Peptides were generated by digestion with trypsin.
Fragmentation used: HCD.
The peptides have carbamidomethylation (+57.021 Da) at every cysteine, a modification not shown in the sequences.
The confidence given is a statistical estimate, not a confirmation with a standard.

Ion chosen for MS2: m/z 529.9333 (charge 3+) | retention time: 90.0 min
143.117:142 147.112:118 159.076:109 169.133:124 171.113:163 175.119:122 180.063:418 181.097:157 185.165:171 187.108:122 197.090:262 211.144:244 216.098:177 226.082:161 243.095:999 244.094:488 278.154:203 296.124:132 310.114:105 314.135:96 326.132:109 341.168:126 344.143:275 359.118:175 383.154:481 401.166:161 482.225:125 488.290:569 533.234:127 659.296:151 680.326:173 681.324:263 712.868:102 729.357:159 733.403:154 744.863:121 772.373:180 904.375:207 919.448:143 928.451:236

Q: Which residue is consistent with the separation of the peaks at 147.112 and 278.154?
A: A residue mass of 131.040, that of methionine (M), matches the observed gap of 131.042.

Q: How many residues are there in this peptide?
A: 14 residues in total.

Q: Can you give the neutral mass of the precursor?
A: With 1.00728 as the proton mass, (m/z − 1.00728) × 3 = 1586.778 Da.

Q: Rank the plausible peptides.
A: VAGM[Oxidation]HFMNPVPLMK, high; VAGMHFM[Oxidation]NPVPLMK, very low
Positional isomers that this scan does not fully resolve.

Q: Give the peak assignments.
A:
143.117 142 a2
147.112 118 y1
159.076 109 ?
169.133 124 ?
171.113 163 b2
175.119 122 ?
180.063 418 ?
181.097 157 ?
185.165 171 ?
187.108 122 ?
197.090 262 ?
211.144 244 ?
216.098 177 ?
226.082 161 ?
243.095 999 ?
244.094 488 ?
278.154 203 y2
296.124 132 ?
310.114 105 ?
314.135 96 ?
326.132 109 ?
341.168 126 ?
344.143 275 ?
359.118 175 ?
383.154 481 ?
401.166 161 ?
482.225 125 ?
488.290 569 y4
533.234 127 ?
659.296 151 b6
680.326 173 ?
681.324 263 ?
712.868 102 ?
729.357 159 ?
733.403 154 ?
744.863 121 y13^2
772.373 180 ?
904.375 207 b8
919.448 143 ?
928.451 236 ?

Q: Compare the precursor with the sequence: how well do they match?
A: Theory gives m/z 529.9330; the error is then +0.6 ppm.